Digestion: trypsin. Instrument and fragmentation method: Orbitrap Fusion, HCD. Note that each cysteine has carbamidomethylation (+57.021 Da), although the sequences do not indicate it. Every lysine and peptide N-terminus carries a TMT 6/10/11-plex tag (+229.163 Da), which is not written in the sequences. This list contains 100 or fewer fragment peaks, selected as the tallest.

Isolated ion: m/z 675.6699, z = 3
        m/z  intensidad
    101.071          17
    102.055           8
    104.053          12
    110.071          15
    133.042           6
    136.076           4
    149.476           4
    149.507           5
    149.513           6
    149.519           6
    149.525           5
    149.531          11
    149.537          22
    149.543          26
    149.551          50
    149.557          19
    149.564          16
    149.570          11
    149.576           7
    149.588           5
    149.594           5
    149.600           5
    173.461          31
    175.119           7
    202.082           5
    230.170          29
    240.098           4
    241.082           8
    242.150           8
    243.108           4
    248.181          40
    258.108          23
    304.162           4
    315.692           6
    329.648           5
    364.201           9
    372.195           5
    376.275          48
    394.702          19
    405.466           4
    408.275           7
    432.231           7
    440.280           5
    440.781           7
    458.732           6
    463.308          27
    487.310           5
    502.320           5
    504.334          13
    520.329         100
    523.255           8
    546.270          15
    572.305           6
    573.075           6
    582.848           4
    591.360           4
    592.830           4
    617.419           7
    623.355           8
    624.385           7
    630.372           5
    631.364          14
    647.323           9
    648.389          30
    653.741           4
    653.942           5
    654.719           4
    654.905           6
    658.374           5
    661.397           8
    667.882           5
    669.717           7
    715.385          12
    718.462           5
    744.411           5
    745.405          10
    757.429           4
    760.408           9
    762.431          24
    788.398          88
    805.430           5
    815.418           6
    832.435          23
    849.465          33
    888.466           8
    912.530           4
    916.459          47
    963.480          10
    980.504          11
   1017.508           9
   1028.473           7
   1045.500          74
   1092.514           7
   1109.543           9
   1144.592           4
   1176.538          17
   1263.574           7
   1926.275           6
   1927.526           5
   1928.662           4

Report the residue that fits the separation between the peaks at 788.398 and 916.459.
The residue mass of glutamine (Q) is 128.059, which matches the gap of 128.061.

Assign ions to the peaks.
y1 at 376.275 | y2 at 463.308 | y3 at 520.329 | y4 at 648.389 | y5 at 762.431 | y6 at 849.465 | y7 at 980.504 | y8 at 1109.543 | b2 at 432.231 | b3 at 546.270 | b5 at 788.398 | b6 at 916.459 | b7 at 1045.500 | b8 at 1176.538 | b9 at 1263.574 | y3-H2O at 502.320 | y4-H2O at 630.372 | y4-NH3 at 631.364 | y4-H2O(2+) at 315.692 | y5-NH3 at 745.405 | y6-NH3 at 832.435 | y7-NH3 at 963.480 | y8-NH3 at 1092.514 | b7-NH3 at 1028.473 | a5 at 760.408 | a6 at 888.466 | a7 at 1017.508 | int SN at 202.082 | int QE-H2O at 240.098 | int LQ at 242.150 | int NQ at 243.108 | int QE at 258.108 | Imm-Q at 101.071 | Imm-E at 102.055 | Imm-M at 104.053 | tag ion at 230.170

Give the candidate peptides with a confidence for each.
SDNELQEMSNQGSK - secure

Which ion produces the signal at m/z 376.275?
m/z 376.275 corresponds to y1, i.e. the last residue (K), charge 1+.

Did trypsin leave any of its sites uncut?
None.

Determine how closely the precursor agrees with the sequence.
Since the calculated m/z is 675.6702, the error works out to -0.4 ppm.